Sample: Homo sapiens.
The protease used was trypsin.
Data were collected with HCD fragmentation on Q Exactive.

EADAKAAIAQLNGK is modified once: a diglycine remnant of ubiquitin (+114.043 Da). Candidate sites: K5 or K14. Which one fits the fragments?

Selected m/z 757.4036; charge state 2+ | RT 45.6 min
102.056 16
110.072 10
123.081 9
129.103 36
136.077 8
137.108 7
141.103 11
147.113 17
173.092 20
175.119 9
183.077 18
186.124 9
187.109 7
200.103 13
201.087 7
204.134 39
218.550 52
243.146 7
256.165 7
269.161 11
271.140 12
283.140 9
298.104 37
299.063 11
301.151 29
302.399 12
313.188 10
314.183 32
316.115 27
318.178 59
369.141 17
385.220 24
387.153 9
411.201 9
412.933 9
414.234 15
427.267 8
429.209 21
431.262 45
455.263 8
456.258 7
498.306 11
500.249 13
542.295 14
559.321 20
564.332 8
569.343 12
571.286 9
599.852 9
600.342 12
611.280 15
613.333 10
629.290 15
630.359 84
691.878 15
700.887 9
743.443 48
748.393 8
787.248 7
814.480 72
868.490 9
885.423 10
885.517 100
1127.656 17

The modification sits at K5, so the peptide is EADAK[+114.0429]AAIAQLNGK. Ion(s) y6 at 630.359, y8 at 814.480 and y9 at 885.517: match for K5, no match for K14.

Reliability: 0.99
Fragment annotation: 102.056 is a1; 129.103 is y1-H2O; 147.113 is y1; 173.092 is a2; 183.077 is b2-H2O; 186.124 is y2-H2O; 187.109 is y2-NH3; 200.103 is int(AQ); 201.087 is b2; 204.134 is y2; 256.165 is int(AAI); 298.104 is b3-H2O; 301.151 is y3-NH3; 313.188 is int(IAQ); 314.183 is int(AK[+114.0429]); 316.115 is b3; 318.178 is y3; 369.141 is b4-H2O; 385.220 is int(AK[+114.0429]A); 387.153 is b4; 414.234 is y4-NH3; 429.209 is int(DAK[+114.0429]); 431.262 is y4; 456.258 is int(AK[+114.0429]AA); 498.306 is int(K[+114.0429]AAI); 500.249 is int(ADAK[+114.0429]); 542.295 is y5-NH3; 559.321 is y5; 564.332 is y10²⁺; 599.852 is y11²⁺; 611.280 is b5-H2O; 613.333 is y6-NH3; 629.290 is b5; 630.359 is y6; 743.443 is y7; 748.393 is p-H2O²⁺; 814.480 is y8; 868.490 is y9-NH3; 885.517 is y9; 1127.656 is y10